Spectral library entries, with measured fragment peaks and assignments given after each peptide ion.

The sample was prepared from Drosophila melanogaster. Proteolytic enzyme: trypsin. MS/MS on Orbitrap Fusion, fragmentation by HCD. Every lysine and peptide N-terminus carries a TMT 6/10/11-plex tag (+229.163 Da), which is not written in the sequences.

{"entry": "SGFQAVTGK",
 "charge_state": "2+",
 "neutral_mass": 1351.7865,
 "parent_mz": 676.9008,
 "peakList": [[230.170, 999, "intact tag"], [534.345, 720, "y3"], [720.388, 698, "b5"], [649.351, 618, "b4"], [1195.668, 578], [1197.675, 565], [819.456, 476, "b6"], [704.450, 396, "y5"], [433.297, 393, "y2"], [1194.667, 379], [633.413, 366, "y4"], [521.292, 356, "b3"], [493.297, 303, "a3"], [317.202, 241, "b1"], [374.223, 231, "b2"], [376.275, 201, "y1"], [621.356, 191, "a4"], [832.509, 181, "y6"], [920.504, 180, "b7"], [1123.631, 176], [692.393, 174, "a5"], [1036.599, 156, "y8"], [668.391, 131, "precursor-NH3^2"], [791.461, 129, "a6"], [289.207, 121, "a1"], [667.896, 115, "precursor-H2O^2"], [995.536, 80], [188.160, 78], [815.482, 74, "y6-NH3"], [977.526, 72, "b8"], [538.318, 71], [654.887, 70], [979.577, 68, "y7"], [176.160, 61], [1177.651, 58], [186.153, 54], [173.149, 50], [346.228, 47, "a2"], [404.192, 41, "int GFQA"], [876.477, 37], [175.156, 33], [333.155, 33, "int GFQ"], [490.318, 32], [248.181, 29], [1176.657, 28], [814.499, 28, "y6-H2O"], [175.119, 27], [229.167, 26], [615.402, 25, "y4-H2O"], [892.509, 24, "a7"], [902.494, 24, "b7-H2O"], [739.337, 22], [516.334, 21, "y3-H2O"], [276.134, 20, "int FQ"], [1105.620, 19], [783.493, 19], [533.342, 19], [376.219, 18], [491.225, 18], [340.150, 18], [411.187, 18], [615.330, 18], [858.417, 17], [287.191, 17]]}
Probability correct: 0.99

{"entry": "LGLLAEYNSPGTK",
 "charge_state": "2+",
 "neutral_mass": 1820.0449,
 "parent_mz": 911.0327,
 "peakList": [[230.170, 999, "intact tag"], [513.359, 591, "b3"], [376.275, 570, "y1"], [631.397, 560, "y4"], [626.443, 301, "b4"], [447.312, 263], [400.275, 257, "b2"], [560.396, 256], [826.523, 244, "b6"], [771.419, 221], [612.428, 220], [718.429, 199, "y5"], [343.254, 197, "b1"], [697.480, 191, "b5"], [727.455, 178], [485.364, 175, "a3"], [315.259, 144, "a1"], [832.472, 138, "y6"], [746.497, 127], [442.322, 121], [995.535, 117, "y7"], [1103.627, 116, "b8"], [1195.613, 106, "y9"], [329.238, 102], [592.350, 100], [870.488, 95], [642.377, 94], [1359.681, 91], [989.586, 87, "b7"], [1124.577, 78, "y8"], [477.323, 78, "y2"], [528.333, 77], [598.448, 75, "a4"], [183.149, 73], [659.464, 73], [188.159, 69], [957.544, 69], [1663.924, 69], [1162.668, 68, "a9"], [491.302, 68], [1190.659, 68, "b9"], [798.528, 67, "a6"], [1143.608, 64], [176.159, 61], [175.119, 59], [211.144, 57], [828.503, 56], [457.297, 56], [1060.619, 56], [902.522, 55, "precursor-NH3^2"], [1665.934, 54], [743.424, 50], [120.081, 47], [312.192, 46], [1308.698, 45, "y10"], [874.556, 44], [248.180, 44], [187.071, 43], [173.149, 43], [534.344, 43, "y3"], [1230.640, 41], [344.212, 41], [301.243, 41], [1014.566, 40]]}
Probability correct: 0.99

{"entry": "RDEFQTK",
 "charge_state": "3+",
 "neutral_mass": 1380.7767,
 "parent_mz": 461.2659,
 "peakList": [[477.326, 999, "y2"], [120.081, 947, "imm. F"], [251.154, 896, "b2^2"], [376.278, 756, "y1"], [230.171, 746, "intact tag"], [315.676, 692, "b3^2"], [215.161, 666], [301.678, 661], [613.318, 566, "b3-NH3"], [484.274, 533, "b2-NH3"], [612.837, 437], [588.359, 434, "y3-NH3"], [439.243, 328], [512.770, 255], [453.241, 243, "b5^2"], [375.213, 213], [605.386, 203, "y3"], [455.595, 188, "precursor-NH3^3"], [612.337, 178, "b3-H2O"], [193.640, 170, "b1^2"], [585.324, 163], [760.388, 151, "b4-NH3"], [501.301, 125, "b2"], [397.724, 112], [286.151, 108], [604.325, 105], [446.593, 98], [455.266, 95, "precursor-H2O^3"], [752.456, 95, "y4"], [389.210, 90, "b4^2"], [294.191, 90, "y3-H2O^2"], [344.251, 84], [576.818, 81], [202.646, 78], [603.826, 76], [777.415, 75, "b4"], [489.767, 73], [260.159, 71], [231.114, 63], [732.393, 63], [219.148, 63], [239.166, 62, "y2^2"], [630.345, 60, "b3"], [386.273, 59, "b1"], [459.316, 59, "y2-H2O"], [369.247, 58], [348.689, 58], [185.093, 56], [433.300, 55], [202.154, 51], [905.476, 49, "b5"], [354.202, 48], [188.161, 48], [1067.540, 47], [503.765, 46, "b6^2"], [221.161, 46], [218.151, 45], [1071.558, 44], [176.160, 43], [263.148, 42], [165.103, 41], [888.449, 40, "b5-NH3"], [412.289, 40], [570.313, 39]]}
Probability correct: 0.99